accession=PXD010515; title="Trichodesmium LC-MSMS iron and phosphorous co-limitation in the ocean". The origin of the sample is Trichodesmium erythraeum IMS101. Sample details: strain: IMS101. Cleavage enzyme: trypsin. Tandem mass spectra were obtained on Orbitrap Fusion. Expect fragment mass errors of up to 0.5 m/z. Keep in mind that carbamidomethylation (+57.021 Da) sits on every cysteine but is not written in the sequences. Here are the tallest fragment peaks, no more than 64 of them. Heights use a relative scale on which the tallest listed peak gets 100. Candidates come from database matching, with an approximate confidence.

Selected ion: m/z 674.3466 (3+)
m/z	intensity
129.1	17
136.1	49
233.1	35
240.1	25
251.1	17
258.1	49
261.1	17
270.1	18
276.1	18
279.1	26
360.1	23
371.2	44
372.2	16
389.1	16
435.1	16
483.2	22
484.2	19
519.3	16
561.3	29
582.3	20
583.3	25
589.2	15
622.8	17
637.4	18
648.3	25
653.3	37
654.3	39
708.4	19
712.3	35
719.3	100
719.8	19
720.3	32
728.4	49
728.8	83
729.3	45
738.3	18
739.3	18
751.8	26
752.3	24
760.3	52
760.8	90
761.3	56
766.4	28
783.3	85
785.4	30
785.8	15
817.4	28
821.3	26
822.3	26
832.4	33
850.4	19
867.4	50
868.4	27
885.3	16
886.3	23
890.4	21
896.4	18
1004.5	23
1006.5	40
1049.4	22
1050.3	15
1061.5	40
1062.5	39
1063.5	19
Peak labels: 483.2 [y4], 582.3 [y5 +V], 653.3 [y6 +A], 766.4 [y7 +I], 867.4 [y8 +T], 1004.5 [y9 +H], 1061.5 [y10 +G], 654.3 [y12++ +M[+15.9949]V], 712.3 [y13++ +D], 760.3 [y14++ +P], 817.4 [y15++ +I], 276.1 [b3 +SST], 389.1 [b4 +I], 850.4 [y8-NH3], 258.1 [b3-H2O], 371.2 [b4-H2O], 372.2 [b4-H2O isotope], 868.4 [y8 isotope]
ID: SSTIIPDM[+15.9949]VGHTIAVHNGR (99%)
Elemental formula: C85H141N27O28S
Protein: Small ribosomal subunit protein uS19 (rpsS, Q110B1)
Protein positions: 37-55
Neutral mass: 2020.018 Da